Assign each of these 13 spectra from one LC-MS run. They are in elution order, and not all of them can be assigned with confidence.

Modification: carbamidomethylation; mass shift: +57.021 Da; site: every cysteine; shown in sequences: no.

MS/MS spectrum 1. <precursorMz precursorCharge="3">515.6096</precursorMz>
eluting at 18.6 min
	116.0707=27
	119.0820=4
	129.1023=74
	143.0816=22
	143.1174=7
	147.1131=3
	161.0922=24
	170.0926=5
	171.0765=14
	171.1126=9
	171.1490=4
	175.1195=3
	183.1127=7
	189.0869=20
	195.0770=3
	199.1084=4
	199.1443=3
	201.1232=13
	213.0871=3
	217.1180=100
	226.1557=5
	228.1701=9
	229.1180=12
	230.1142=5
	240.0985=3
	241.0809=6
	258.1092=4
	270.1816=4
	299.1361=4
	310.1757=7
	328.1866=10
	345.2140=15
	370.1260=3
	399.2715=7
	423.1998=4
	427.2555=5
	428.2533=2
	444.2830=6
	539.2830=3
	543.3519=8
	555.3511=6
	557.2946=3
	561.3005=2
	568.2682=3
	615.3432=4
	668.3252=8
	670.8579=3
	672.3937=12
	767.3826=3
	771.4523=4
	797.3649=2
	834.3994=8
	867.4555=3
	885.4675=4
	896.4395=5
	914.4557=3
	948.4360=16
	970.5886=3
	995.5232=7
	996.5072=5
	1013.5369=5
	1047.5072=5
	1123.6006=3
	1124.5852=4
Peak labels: no assignments
What it could be: unidentified
Part of the spectrum fits: EVVAVVNGTDEKER [z=3] - y1 175.1195, b2 229.1180, b3 328.1866, y4 561.3005, y7 834.3994, y8 948.4360, y9 1047.5072

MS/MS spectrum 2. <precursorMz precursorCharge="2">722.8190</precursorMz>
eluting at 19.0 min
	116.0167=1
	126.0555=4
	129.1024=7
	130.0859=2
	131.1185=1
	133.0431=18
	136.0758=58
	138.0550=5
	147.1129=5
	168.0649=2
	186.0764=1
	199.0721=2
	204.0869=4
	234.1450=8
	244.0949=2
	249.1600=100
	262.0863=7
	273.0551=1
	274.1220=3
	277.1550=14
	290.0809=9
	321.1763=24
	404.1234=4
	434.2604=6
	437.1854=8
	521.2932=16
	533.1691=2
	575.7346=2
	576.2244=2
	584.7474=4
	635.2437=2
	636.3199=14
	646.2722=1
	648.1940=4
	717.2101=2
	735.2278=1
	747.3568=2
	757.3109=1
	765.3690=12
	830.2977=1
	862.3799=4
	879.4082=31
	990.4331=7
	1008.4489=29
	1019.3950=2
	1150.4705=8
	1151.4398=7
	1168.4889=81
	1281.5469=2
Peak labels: no assignments
What it could be: no peptide assigned
Part of the spectrum fits: YICENQDSISSK [z=2] - y1 147.1129, y2 234.1450, b2 277.1550, y3 321.1763, y4 434.2604, b3 437.1854, y5 521.2932, y6 636.3199

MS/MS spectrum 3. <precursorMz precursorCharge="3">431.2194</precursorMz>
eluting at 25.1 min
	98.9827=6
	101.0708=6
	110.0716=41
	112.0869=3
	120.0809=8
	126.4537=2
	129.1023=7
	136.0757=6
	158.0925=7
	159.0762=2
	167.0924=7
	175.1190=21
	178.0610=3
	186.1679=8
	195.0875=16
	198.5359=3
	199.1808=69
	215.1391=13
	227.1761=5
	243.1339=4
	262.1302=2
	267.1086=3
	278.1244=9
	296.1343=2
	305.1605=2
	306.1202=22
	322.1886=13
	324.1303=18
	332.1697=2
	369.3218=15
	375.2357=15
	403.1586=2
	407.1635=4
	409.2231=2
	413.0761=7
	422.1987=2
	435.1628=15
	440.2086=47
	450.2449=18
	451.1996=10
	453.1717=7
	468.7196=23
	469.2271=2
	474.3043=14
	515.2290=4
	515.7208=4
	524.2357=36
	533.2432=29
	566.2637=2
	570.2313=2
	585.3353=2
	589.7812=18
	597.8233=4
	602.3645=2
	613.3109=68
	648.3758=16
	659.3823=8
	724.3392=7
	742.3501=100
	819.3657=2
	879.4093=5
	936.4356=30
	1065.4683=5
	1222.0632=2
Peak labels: no assignments
What it could be: no confident match

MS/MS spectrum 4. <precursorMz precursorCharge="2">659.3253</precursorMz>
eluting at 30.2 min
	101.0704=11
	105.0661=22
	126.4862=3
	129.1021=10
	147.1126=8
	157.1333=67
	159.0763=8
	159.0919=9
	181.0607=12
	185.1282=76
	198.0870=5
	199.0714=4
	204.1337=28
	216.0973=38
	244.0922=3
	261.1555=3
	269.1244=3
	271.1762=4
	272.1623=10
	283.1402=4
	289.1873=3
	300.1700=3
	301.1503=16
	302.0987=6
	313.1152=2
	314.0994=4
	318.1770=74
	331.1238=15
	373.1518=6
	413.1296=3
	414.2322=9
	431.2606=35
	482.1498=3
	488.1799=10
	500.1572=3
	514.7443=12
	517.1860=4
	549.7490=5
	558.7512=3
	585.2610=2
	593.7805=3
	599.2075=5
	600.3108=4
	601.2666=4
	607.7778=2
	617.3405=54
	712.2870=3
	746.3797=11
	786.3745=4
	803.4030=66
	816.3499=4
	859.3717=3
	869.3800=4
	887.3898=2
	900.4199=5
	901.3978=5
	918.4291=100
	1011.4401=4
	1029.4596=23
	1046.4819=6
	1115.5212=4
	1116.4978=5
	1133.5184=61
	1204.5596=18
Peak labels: no assignments
What it could be: not identified

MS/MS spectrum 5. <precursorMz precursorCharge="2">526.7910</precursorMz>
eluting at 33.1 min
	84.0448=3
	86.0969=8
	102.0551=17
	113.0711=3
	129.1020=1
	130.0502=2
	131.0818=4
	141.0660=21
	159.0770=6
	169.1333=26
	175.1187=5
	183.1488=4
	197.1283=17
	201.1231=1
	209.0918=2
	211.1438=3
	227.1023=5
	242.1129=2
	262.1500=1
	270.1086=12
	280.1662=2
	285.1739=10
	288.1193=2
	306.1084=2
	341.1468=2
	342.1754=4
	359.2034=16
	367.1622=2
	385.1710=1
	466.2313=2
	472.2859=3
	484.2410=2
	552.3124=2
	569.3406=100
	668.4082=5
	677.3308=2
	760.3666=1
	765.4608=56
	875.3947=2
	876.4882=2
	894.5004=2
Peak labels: no assignments
What it could be: no confident match

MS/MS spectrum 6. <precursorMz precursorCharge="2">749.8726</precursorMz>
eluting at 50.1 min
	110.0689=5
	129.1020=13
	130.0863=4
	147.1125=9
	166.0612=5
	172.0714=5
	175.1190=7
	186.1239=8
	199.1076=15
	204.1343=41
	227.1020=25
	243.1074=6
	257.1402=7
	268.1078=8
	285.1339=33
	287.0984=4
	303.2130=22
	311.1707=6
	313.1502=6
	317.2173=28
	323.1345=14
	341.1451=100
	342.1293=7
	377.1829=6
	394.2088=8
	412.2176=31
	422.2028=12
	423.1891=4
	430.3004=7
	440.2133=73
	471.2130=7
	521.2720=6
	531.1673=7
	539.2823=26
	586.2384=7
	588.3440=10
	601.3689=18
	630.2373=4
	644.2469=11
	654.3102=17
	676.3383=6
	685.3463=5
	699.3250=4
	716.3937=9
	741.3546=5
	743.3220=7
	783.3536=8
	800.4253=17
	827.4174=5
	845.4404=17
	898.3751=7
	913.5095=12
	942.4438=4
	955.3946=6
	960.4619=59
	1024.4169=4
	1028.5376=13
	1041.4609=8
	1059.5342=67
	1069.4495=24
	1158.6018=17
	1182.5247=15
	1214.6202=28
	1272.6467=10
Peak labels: no assignments
What it could be: no confident match

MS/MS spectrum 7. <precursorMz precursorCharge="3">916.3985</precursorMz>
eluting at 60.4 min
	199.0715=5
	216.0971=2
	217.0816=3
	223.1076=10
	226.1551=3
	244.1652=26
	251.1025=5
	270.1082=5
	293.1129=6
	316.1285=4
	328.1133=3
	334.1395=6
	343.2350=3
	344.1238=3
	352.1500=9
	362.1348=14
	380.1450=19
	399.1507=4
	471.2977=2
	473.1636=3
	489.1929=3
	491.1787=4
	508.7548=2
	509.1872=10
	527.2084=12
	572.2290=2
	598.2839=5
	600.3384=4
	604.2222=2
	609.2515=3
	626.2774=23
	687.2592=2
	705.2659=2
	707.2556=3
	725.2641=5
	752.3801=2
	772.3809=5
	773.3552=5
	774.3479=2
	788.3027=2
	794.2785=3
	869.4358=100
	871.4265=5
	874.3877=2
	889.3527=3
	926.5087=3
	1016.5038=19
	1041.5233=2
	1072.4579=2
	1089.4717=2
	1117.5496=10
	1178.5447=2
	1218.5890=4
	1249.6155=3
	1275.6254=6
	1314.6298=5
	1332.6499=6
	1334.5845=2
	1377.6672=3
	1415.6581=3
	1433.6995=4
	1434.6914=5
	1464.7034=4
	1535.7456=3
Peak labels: no assignments
What it could be: not identified

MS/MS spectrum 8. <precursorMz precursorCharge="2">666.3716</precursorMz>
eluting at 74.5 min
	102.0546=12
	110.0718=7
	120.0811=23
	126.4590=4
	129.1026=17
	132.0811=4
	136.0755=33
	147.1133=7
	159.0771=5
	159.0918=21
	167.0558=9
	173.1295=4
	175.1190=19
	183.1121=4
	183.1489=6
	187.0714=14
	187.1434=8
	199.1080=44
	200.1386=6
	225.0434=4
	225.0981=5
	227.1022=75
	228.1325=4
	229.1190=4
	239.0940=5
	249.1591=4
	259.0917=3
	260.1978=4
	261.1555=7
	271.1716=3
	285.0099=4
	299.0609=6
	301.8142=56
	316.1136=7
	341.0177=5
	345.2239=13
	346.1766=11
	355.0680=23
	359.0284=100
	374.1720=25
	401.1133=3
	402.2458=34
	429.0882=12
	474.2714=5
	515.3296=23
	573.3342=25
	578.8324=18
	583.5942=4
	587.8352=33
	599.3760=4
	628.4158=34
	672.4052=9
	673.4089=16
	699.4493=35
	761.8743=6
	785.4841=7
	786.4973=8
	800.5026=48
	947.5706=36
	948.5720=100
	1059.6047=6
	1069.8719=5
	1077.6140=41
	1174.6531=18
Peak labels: no assignments
What it could be: unidentified

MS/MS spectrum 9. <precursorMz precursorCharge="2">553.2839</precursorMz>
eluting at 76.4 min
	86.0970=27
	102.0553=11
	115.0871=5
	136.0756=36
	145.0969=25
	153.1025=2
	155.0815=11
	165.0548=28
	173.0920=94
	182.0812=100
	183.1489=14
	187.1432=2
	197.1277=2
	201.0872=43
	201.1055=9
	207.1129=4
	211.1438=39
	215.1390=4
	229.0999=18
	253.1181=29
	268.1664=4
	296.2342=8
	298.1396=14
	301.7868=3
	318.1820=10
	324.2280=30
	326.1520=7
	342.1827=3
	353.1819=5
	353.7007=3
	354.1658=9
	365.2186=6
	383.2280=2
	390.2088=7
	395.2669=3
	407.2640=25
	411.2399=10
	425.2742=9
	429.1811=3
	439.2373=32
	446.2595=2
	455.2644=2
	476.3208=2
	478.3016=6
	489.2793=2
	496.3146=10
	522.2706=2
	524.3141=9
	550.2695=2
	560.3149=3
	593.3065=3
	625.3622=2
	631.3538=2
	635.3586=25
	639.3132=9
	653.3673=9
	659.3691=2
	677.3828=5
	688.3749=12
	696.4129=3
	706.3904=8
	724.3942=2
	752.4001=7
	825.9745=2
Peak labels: no assignments
What it could be: no reliable match
Part of the spectrum fits: IM[Oxidation]LPLADSLGAAVGASR [z=3] - y4 390.2088, y5 489.2793, y6 560.3149, y7 631.3538, y8 688.3749

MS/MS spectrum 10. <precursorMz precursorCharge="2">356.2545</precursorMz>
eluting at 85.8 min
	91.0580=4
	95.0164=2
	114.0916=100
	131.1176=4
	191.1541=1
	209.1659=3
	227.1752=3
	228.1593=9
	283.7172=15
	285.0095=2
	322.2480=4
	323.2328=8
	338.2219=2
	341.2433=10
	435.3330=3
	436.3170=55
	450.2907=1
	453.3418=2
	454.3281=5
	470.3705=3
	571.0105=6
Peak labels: no assignments
What it could be: no reliable match

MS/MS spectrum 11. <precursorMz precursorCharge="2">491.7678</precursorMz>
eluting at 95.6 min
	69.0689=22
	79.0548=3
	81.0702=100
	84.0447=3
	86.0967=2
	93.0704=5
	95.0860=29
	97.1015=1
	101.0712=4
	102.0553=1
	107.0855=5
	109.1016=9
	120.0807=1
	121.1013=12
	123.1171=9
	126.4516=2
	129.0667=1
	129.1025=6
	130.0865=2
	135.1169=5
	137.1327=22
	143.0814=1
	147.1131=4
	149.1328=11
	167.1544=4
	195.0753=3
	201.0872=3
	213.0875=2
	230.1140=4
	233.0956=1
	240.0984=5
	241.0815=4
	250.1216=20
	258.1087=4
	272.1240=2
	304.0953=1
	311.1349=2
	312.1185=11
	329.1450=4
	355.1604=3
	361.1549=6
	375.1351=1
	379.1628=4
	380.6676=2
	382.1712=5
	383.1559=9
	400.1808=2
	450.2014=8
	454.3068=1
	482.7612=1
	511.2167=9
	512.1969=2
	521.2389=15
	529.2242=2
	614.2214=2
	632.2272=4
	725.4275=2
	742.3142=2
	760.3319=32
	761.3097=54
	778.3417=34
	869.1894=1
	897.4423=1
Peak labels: no assignments
What it could be: unidentified

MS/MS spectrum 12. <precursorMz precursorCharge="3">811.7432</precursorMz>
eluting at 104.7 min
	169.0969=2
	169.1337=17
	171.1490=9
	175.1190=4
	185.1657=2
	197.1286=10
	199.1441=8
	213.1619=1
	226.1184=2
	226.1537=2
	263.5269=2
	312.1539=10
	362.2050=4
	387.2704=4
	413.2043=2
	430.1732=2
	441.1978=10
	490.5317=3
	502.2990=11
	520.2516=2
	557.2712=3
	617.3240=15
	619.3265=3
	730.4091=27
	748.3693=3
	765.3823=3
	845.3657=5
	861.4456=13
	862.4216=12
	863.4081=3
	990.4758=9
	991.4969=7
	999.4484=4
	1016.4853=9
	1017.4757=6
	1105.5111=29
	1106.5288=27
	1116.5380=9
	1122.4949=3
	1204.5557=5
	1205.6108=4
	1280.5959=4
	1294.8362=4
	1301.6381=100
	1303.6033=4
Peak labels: no assignments
What it could be: no peptide assigned

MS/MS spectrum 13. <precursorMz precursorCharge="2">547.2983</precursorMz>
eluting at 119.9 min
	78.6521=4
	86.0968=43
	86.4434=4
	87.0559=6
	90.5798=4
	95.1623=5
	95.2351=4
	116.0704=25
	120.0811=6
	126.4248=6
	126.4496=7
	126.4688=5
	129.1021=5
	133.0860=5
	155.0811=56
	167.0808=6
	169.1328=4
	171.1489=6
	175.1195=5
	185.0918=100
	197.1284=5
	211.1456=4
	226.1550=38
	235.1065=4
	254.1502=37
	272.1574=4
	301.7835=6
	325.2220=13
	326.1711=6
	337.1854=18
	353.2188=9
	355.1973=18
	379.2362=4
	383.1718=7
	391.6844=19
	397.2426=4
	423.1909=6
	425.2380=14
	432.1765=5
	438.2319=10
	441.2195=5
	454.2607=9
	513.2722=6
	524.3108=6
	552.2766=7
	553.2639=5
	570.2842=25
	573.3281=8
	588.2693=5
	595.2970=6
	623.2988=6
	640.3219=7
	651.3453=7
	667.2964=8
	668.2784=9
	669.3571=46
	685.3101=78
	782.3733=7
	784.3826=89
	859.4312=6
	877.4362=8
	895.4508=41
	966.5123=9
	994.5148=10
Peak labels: no assignments
What it could be: no peptide assigned

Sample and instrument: The sample is from Sordaria macrospora. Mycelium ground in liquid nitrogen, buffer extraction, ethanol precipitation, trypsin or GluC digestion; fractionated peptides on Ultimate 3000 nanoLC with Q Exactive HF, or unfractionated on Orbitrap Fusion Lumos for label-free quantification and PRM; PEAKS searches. Experimental condition: strain: R19027 (wild type); genotype: wild type; genome: PRJNA391581; material: mycelium; time: 7 days; medium: BMM liquid medium; method: trypsin digestion, pH 8. Digested with trypsin.